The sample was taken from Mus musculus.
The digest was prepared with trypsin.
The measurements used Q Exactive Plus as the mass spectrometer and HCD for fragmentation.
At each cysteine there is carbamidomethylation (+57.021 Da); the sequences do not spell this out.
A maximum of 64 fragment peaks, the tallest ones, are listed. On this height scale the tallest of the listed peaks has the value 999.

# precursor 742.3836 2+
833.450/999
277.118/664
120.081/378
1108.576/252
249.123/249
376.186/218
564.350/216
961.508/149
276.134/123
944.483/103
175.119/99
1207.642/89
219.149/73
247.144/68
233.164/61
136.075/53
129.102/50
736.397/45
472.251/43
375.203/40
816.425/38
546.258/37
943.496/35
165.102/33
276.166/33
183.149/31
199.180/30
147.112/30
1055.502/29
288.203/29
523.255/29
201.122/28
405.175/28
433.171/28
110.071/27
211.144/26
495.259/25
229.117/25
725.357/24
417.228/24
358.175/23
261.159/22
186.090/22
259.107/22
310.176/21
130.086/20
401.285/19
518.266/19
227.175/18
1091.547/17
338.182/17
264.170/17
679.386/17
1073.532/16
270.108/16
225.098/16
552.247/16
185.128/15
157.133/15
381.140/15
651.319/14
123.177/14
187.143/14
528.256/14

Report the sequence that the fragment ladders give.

Neutral mass 1482.753 Da (precursor m/z 742.3836, 2+).

y ladder (C-terminus first), start = water + proton (19.018):
y1 175.119: +156.101 = R
y2 288.203: +113.084 = L/I
y3 401.285: +113.082 = L/I
y4 564.350: +163.065 = Y
y6 736.397: +172.047 = a gap that could be D + G
y7 833.450: +97.053 = P
y8 961.508: +128.058 = Q
y9 1108.576: +147.068 = F
y10 1207.642: +99.066 = V
Remaining mass between the last y ion and MH+: 276.12 = a gap that could be E + F

b series read N-terminus first; origin at a proton (1.007):
b2 277.118: +276.111 = a gap that could be E + F
b3 376.186: +99.068 = V
b4 523.255: +147.069 = F
b5 651.319: +128.064 = Q

These singly charged ions give only part of the sequence: [276.111]VFQP[172.047]YLLR. Read L as L or I.

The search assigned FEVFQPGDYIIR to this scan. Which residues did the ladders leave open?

276.111: FE, 276.111 by calculation
172.047: GD, 172.048 by calculation
Whole peptide: calculated 1482.751 Da, measured 1482.753.

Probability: 99%
Peaks accounted for:
m/z 120.08: imm F
m/z 136.08: imm Y
m/z 175.12: y1
m/z 199.18: II-CO internal
m/z 201.12: EV-CO internal
m/z 219.15: VF-CO internal
m/z 227.18: II internal
m/z 229.12: EV internal
m/z 247.14: VF internal
m/z 249.12: a2
m/z 259.11: b2-H2O
m/z 270.11: PGD internal
m/z 276.13: FQ internal
m/z 277.12: b2
m/z 288.20: y2
m/z 358.18: b3-H2O
m/z 375.20: VFQ internal
m/z 376.19: b3
m/z 401.29: y3
m/z 417.23: y7++
m/z 433.17: PGDY internal
m/z 472.25: y8-H2O++
m/z 495.26: a4
m/z 523.26: b4
m/z 546.26: PGDYI internal
m/z 564.35: y4
m/z 651.32: b5
m/z 736.40: y6
m/z 816.43: y7-NH3
m/z 833.45: y7
m/z 943.50: y8-H2O
m/z 944.48: y8-NH3
m/z 961.51: y8
m/z 1091.55: y9-NH3
m/z 1108.58: y9
m/z 1207.64: y10